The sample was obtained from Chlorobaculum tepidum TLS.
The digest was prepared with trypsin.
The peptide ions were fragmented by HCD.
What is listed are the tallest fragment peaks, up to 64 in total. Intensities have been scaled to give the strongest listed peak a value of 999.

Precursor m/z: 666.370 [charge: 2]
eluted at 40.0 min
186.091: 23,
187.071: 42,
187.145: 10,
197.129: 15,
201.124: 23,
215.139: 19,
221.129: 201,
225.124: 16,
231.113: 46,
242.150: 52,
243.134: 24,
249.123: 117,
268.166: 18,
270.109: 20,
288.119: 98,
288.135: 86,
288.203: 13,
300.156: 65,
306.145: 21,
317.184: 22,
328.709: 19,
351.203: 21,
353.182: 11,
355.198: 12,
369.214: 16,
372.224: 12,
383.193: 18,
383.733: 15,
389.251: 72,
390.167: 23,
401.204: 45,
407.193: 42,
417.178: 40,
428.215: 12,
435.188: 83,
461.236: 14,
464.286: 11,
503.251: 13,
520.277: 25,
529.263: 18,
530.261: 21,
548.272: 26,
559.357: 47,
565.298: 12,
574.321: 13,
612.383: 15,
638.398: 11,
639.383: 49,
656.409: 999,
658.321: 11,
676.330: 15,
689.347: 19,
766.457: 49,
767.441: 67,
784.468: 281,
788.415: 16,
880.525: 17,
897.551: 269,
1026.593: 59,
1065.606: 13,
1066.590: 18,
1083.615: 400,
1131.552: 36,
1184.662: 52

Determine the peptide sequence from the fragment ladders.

Precursor m/z 666.370 at 2+ works out to 1330.725 Da neutral mass.

y ions read from the C-terminal end; the starting point is water plus a proton (19.018):
y2 288.203: +269.185 = a gap that fits L/I + R (order open)
y3 389.251: +101.048 = T
y5 559.357: +170.106 = a gap that fits A + V, or G + L/I (order open)
y6 656.409: +97.052 = P
y7 784.468: +128.059 = Q
y8 897.551: +113.083 = L/I
y9 1026.593: +129.042 = E
y10 1083.615: +57.022 = G
y11 1184.662: +101.047 = T
Last y ion to whole peptide (MH+): 147.07 = F

For the b series, read from the N-terminus and start from a proton (1.007):
b2 249.123: +248.116 = a gap that fits F + T (order open)
b3 306.145: +57.022 = G
b4 435.188: +129.043 = E
b5 548.272: +113.084 = L/I
b6 676.330: +128.058 = Q

Combined: FTGELQP(170.106 Da)T(269.185 Da). These steps give only the mass of each gap. Leu and Ile weigh the same, so both are written L.

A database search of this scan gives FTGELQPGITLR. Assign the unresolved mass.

GI accounts for the 170.106 gap (calc. 170.106).
LR accounts for the 269.185 gap (calc. 269.185).
Whole peptide: calculated 1330.725 Da, measured 1330.725.

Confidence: 99%
Annotation: internal GE 187.071, internal IT-CO 187.145, internal IT-H2O 197.129, internal IT 215.139, a2 221.129, internal EL-H2O 225.124, b2-H2O 231.113, internal LQ 242.150, internal EL 243.134, b2 249.123, internal PGI 268.166, internal TGE-H2O 270.109, internal TGE 288.119, b3-H2O 288.135, y2 288.203, internal GEL 300.156, b3 306.145, y6 2+ 328.709, internal PGIT 369.214, y3-NH3 372.224, y7-H2O 2+ 383.733, y3 389.251, internal TGEL 401.204, a4 407.193, b4-H2O 417.178, internal GELQ 428.215, b4 435.188, a5 520.277, b5-H2O 530.261, b5 548.272, y5 559.357, y6-H2O 638.398, y6-NH3 639.383, y6 656.409, b6-H2O 658.321, b6 676.330, y7-H2O 766.457, y7-NH3 767.441, y7 784.468, y8-NH3 880.525, y8 897.551, y9 1026.593, y10-H2O 1065.606, y10-NH3 1066.590, y10 1083.615, y11 1184.662
Likely co-fragmented peptide: TVDDLVDLAQDK (2+, m/z 666.34): b2 201.124, y4 461.236, y5 574.321, y6 689.347, y7 788.415, y10 1131.552